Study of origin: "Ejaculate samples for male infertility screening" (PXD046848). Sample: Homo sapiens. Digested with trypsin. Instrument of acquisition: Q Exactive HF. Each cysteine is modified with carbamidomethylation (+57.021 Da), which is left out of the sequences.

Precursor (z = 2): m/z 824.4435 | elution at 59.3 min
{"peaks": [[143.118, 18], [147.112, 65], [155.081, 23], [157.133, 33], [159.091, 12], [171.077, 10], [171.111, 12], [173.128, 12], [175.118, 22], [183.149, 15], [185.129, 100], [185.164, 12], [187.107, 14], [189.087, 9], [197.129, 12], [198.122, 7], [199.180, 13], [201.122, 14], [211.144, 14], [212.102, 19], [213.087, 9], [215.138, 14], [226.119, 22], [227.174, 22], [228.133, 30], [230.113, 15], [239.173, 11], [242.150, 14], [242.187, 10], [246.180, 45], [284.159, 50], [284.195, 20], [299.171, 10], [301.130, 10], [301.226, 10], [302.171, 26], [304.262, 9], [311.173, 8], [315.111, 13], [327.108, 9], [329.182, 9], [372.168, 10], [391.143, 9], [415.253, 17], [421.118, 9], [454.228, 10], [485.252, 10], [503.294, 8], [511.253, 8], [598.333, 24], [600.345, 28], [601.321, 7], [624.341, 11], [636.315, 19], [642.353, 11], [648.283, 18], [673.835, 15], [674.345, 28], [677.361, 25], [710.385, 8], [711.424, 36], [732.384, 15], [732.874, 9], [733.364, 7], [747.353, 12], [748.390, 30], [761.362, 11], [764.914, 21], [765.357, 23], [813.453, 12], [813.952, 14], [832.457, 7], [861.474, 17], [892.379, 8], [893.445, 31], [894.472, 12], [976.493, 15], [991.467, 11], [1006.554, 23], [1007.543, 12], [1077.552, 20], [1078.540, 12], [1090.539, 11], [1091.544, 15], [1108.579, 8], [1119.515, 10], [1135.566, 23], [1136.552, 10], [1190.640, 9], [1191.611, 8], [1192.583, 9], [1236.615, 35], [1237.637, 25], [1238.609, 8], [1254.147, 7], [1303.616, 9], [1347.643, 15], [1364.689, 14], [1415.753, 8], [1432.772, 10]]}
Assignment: LAVQTELKECMVVK
Certainty: 0.99
Mass error: -0.7 ppm | Intensity explained: 35% | Backbone bonds with an ion: 11 of 13 | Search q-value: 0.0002 | Protein: Prolactin-inducible protein (PIP, P12273) | Residues: 56-69 | Taxon: Homo sapiens | Cleavage: one end was not made by the enzyme
Fragment matches: 147.112 y_1 | 157.133 a_2 | 185.129 b_2 | 246.180 y_2 | 284.195 b_3 | 299.171 internal AVQ | 329.182 internal VQT | 391.143 internal CMV | 421.118 internal ECM | 624.341 b_6-H2O | 636.315 y_5 | 642.353 b_6 | 673.835 y_11-H2O²⁺ | 674.345 y_11-NH3²⁺ | 732.384 y_12²⁺ | 747.353 y_6-H2O | 765.357 y_6 | 893.445 y_7 | 1006.554 y_8 | 1135.566 y_9 | 1236.615 y_10 | 1303.616 b_11 | 1347.643 y_11-NH3 | 1364.689 y_11